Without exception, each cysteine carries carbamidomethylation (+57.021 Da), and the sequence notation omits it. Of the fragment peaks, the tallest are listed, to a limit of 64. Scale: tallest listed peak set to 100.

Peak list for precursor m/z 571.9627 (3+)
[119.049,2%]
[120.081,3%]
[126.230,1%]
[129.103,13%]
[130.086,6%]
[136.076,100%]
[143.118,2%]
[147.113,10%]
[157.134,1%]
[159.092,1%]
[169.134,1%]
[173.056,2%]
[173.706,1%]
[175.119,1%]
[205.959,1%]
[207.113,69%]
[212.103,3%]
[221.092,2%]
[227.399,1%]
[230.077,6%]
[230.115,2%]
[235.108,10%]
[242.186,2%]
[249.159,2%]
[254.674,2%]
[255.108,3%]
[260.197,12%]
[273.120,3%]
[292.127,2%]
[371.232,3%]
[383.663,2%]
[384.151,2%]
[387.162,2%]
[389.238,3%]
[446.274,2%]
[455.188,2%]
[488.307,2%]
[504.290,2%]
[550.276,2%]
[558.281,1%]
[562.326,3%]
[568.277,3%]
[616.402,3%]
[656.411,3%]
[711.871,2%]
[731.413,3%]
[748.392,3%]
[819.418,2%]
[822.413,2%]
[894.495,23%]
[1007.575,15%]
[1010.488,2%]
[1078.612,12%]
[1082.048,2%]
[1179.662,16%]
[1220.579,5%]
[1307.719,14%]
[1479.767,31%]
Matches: {"AYGDGATALYDKVEIK": "very strong, 99%"}
Precursor mass error: +2.4 ppm | From protein: ATP synthase subunit gamma (NEMVEDRAFT_v1g239595, A7RNI6) | Location: 66-81
Peak assignments: 147.113 is y_1, 260.197 is y_2, 389.238 is y_3, 488.307 is y_4, 616.402 is y_5, 894.495 is y_7, 1007.575 is y_8, 504.290 is y_8(2+), 1078.612 is y_9, 1179.662 is y_10, 1307.719 is y_12, 711.871 is y_13(2+), 1479.767 is y_14, 235.108 is b_2, 292.127 is b_3, 129.103 is y_1-H2O, 130.086 is y_1-NH3, 242.186 is y_2-H2O, 371.232 is y_3-H2O, 207.113 is a_2, 173.056 is internal-GD, 212.103 is internal-GAT-H2O, 221.092 is internal-YG, 230.077 is internal-GDG, 230.115 is internal-GAT, 136.076 is Imm-Y

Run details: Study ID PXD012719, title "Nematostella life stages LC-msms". The sample comes from Nematostella vectensis. Digestion enzyme: trypsin. Measurements were performed with Q Exactive as the instrument. Fragments with a clear isotope pattern were recalculated as singly charged ions.